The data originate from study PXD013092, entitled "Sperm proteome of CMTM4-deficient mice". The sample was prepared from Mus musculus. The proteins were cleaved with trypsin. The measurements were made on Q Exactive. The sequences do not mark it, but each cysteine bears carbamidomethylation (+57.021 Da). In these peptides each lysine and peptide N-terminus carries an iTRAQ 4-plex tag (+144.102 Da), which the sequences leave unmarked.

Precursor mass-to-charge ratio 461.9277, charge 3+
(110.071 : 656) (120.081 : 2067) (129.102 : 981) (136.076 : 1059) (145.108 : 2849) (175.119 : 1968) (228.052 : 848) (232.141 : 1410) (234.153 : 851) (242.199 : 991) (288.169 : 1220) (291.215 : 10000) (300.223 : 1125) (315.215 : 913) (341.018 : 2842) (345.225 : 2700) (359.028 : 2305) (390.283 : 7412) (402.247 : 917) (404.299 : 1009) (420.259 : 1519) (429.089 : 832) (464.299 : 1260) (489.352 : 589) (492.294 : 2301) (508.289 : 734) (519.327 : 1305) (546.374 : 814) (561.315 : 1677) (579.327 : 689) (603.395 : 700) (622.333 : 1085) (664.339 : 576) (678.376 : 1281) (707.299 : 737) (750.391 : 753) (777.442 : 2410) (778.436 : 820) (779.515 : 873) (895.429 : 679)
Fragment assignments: [(291.215, "y1"), (390.283, "y2"), (489.352, "y3"), (546.374, "y4"), (603.395, "y5"), (232.141, "b1"), (345.225, "b2"), (492.294, "b3"), (579.327, "b4"), (895.429, "b8"), (561.315, "b4-H2O"), (464.299, "a3"), (120.081, "immonium F"), (145.108, "tag ion")]
Likeliest peptide: SLFSSN(+0.98)GGVVK
Probability correct: 0.95
Monoisotopic mass: 1382.7649 Da
Error: -2.6 ppm
Bond coverage: 9 of 10
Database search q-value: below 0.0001
Protein match: Polypyrimidine tract-binding protein 1 (Ptbp1, P17225)
Position in protein: 496-506
Organism: Mus musculus
Residues whose order the peaks leave open: S5-N6